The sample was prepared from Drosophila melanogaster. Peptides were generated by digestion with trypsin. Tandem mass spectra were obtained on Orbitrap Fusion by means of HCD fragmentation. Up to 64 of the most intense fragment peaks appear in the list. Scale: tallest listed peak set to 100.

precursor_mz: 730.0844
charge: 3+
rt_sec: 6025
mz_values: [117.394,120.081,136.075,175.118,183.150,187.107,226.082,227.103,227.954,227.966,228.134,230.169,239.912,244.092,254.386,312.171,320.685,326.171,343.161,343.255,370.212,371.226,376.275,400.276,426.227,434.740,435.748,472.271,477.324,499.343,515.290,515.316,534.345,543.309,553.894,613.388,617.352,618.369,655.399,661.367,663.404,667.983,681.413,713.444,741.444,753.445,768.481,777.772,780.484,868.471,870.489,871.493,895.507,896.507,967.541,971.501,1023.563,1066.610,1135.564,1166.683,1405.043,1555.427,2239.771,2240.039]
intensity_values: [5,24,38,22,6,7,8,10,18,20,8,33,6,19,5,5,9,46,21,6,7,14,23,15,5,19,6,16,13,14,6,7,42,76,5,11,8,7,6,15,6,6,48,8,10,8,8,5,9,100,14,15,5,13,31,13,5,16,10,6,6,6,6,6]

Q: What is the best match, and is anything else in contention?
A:
1. (+229.16)-AGNAPLDVVVQDVFGTK(+229.16) [99%]

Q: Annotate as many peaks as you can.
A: 120.08 imm. F | 228.13 internal VQ | 230.17 intact tag | 244.09 internal QD | 326.17 internal PLD | 343.16 internal VQD | 376.28 y1 | 472.27 b3 | 477.32 y2 | 515.32 a4 | 534.35 y3 | 543.31 b4 | 663.40 y4-H2O | 681.41 y4 | 753.45 b6 | 780.48 y5 | 868.47 b7 | 895.51 y6 | 967.54 b8 | 1023.56 y7 | 1066.61 b9

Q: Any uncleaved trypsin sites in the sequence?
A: None were missed.

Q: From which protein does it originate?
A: Filamin-A (cher, Q9VEN1), residues 673 to 689.